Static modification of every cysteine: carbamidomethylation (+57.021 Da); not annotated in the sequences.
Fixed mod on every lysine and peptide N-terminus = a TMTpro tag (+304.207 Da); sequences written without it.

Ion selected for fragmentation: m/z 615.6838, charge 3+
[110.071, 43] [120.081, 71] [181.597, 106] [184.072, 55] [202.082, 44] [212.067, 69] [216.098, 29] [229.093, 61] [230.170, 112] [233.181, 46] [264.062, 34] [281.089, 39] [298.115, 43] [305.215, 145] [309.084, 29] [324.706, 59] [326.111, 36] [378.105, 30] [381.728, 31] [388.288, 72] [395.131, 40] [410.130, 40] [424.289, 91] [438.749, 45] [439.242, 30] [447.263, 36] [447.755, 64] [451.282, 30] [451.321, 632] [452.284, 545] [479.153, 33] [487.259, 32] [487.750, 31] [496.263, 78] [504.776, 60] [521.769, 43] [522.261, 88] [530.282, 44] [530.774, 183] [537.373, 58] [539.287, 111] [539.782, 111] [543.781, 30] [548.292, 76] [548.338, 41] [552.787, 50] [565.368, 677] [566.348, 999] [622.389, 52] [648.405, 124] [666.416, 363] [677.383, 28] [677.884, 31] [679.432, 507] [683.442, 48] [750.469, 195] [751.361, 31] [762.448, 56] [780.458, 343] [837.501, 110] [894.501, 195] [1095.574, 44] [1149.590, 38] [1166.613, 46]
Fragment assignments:
y1 +K	451.321
y2 +D	566.348
y3 +I	679.432
y4 +A	750.469
y5 +S	837.501
b1 +F	452.284
b2 +L	565.368
b3 +T	666.416
b4 +N	780.458
b5 +N	894.501
b7 +NS	1095.574
b8 +A	1166.613
y2-H2O	548.338
b3-H2O	648.405
b4-H2O	762.448
b8-NH3	1149.590
a1	424.289
a2	537.373
internal NS-H2O	184.072
internal NS	202.082
internal TN	216.098
internal NN	229.093
imm F	120.081
whole tag	305.215
Proposed sequence: FLTNNNSAIDK 0.99
Modifications: only the fixed ones | Precursor error: +0.4 ppm | Share of listed intensity explained: 71% | Backbone bonds with an ion: 10 of 10 | Taxon: Mus musculus | Neutral mass: 1844.030 Da

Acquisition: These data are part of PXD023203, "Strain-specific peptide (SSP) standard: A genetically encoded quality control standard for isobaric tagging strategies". Sample origin: Mus musculus. Recorded for this sample: material: liver; mixed channels: liver from 8 mouse strains (129S1/SvImJ, A/J, C57BL/6J, CAST/EiJ, NOD/ShiLtJ, NZO/HlLtJ, PWK/PhJ, WSB/EiJ). Protease: trypsin. Spectra were recorded on Orbitrap Eclipse using HCD fragmentation.